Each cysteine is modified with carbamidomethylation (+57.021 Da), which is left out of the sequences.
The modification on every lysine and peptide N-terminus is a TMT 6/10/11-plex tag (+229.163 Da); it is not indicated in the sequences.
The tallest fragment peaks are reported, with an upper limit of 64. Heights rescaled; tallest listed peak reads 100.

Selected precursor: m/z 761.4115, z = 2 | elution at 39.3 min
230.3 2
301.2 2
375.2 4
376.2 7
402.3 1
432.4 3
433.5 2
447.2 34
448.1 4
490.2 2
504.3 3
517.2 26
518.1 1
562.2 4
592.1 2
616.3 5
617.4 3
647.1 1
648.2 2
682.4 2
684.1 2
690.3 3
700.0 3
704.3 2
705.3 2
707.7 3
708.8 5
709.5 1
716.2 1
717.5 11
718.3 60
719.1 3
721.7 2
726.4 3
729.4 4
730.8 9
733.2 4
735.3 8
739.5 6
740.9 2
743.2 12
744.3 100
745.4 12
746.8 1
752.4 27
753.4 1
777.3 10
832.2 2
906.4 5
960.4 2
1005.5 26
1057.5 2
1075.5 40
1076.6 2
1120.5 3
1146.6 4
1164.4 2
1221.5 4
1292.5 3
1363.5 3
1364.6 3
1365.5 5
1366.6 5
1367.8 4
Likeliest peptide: ATDVESQDAK (almost certain)
Elemental formula: C58[13C]8H110N14[15N]2O24
Calculated mass: 1520.8088 Da
Precursor error: -0.2 ppm
Bond coverage: 9 of 9
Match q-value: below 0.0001
Precursor neutral mass: 1520.808 Da
Marked peaks:
y1 376.2
y2 447.2
y3 562.2
y4 690.3
y5 777.3
y6 906.4
y7 1005.5
y8 1120.5
y9 1221.5
b1 301.2
b3 517.2
b4 616.3
b7 960.4
b8 1075.5
b9 1146.6
prec-H2O^2 752.4
y2 13C 448.1
b3 13C 518.1
b4 13C 617.4
b8 13C 1076.6

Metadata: Sampled organism(s): Mus musculus. The peptides result from digestion with trypsin. Fragmentation was done with CID. Fragment m/z values are accurate only to about 0.5.